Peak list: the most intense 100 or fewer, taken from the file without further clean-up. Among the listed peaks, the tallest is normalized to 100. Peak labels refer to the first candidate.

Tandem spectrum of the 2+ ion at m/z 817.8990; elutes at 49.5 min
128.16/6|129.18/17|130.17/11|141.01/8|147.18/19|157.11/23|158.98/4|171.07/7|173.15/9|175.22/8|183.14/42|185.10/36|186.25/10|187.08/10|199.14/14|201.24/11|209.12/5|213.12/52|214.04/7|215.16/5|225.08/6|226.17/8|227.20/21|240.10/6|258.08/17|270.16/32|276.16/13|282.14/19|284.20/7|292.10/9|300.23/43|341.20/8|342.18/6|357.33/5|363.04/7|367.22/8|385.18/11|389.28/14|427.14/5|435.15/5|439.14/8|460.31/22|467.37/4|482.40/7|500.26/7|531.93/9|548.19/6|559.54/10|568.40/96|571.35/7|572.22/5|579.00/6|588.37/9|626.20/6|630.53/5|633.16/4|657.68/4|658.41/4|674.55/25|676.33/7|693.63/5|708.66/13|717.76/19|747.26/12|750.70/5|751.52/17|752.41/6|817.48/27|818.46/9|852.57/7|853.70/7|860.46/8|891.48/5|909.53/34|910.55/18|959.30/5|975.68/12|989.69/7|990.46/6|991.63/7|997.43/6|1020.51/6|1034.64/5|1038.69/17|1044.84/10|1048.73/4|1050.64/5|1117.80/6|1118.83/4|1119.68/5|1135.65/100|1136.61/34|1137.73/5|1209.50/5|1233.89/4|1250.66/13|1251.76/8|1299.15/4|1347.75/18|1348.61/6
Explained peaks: 147.18 = y1, 276.16 = y2, 389.28 = y3, 460.31 = y4, 588.37 = y5, 751.52 = y6, 852.57 = y7, 909.53 = y8, 1038.69 = y9, 1135.65 = y10, 568.40 = y10^2, 1250.66 = y11, 1347.75 = y12, 674.55 = y12^2, 201.24 = b2, 385.18 = b4, 500.26 = b5, 129.18 = y1-H2O, 571.35 = y5-NH3, 891.48 = y8-H2O, 1020.51 = y9-H2O, 559.54 = y10-H2O^2, 183.14 = b2-H2O, 270.16 = b3-H2O, 367.22 = b4-H2O, 482.40 = b5-H2O, 173.15 = a2, 357.33 = a4, 752.41 = y6 iso1, 910.55 = y8 iso1, 1136.61 = y10 iso1, 1251.76 = y11 iso1, 1348.61 = y12 iso1
Candidates:
1. VTSPDPEGTYQALEK, confident, 99%
Mods: none | Elemental formula: C71H111N17O27 | Precursor mass error: -0.1 ppm | Matched intensity: 50% | Observed mass: 1633.783 Da

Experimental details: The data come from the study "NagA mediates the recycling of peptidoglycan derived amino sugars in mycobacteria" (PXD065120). The sample under study is from Mycolicibacterium smegmatis. The sample: material: whole cells; medium: Middlebrook 7H9; time: mid-exponential phase (OD600 0.8); genotype: wild type. The peptides come from proteins digested with trypsin. Instrument of acquisition: Orbitrap Fusion. Fragment m/z values are accurate only to about 0.5.